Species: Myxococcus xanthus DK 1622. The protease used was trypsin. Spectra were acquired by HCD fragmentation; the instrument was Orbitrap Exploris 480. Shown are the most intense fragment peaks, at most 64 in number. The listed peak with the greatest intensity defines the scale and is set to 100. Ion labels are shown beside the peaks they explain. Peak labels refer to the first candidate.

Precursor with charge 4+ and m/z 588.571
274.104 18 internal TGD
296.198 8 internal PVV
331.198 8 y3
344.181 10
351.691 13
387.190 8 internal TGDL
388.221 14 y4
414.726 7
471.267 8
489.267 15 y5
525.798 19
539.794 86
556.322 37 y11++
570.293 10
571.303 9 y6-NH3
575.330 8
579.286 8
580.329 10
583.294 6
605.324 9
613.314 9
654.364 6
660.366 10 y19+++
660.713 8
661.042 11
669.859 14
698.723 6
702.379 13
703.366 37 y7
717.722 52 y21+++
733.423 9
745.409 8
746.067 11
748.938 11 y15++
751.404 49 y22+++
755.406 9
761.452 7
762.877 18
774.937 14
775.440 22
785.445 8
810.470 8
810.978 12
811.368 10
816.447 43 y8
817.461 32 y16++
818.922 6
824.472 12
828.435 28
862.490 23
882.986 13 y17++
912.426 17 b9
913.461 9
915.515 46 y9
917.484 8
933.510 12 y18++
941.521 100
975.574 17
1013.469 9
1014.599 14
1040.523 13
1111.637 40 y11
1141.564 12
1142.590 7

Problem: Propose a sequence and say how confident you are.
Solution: {"VTGDLTMHGVTKPVVLDVTGPSK": "very strong, 99%"}

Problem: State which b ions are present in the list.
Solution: b9.

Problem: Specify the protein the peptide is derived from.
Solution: YceI-like family protein (MXAN_5877, Q1D009), residues 119 to 141.

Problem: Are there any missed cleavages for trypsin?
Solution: Missed cleavages: none.